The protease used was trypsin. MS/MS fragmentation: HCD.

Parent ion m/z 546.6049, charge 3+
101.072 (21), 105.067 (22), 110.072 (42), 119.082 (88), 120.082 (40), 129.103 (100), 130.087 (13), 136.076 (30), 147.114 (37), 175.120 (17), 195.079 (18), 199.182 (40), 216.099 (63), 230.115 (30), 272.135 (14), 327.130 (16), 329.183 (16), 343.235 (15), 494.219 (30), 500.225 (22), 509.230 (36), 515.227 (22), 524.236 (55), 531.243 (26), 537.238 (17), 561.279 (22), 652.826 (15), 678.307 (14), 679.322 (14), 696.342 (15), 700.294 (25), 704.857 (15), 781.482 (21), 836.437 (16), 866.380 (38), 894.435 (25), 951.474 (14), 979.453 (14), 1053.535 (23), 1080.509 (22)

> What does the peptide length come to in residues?
13 amino acid residues.

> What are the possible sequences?
1. TQSQIEDFKYNHK, high, 99%

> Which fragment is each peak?
147.11 [y1]; 561.28 [y4]; 836.44 [y6]; 951.47 [y7]; 1080.51 [y8]; 704.86 [y11++]; 230.12 [b2]; 129.10 [y1-H2O]; 130.09 [y1-NH3]; 652.83 [y10-NH3++]; 696.34 [y11-NH3++]; 329.18 [int SQI]; 101.07 [Imm-Q]; 110.07 [Imm-H]; 120.08 [Imm-F]; 136.08 [Imm-Y]

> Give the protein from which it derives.
External NADH-ubiquinone oxidoreductase 1, mitochondrial (NDE1, P40215), residues 482 to 494.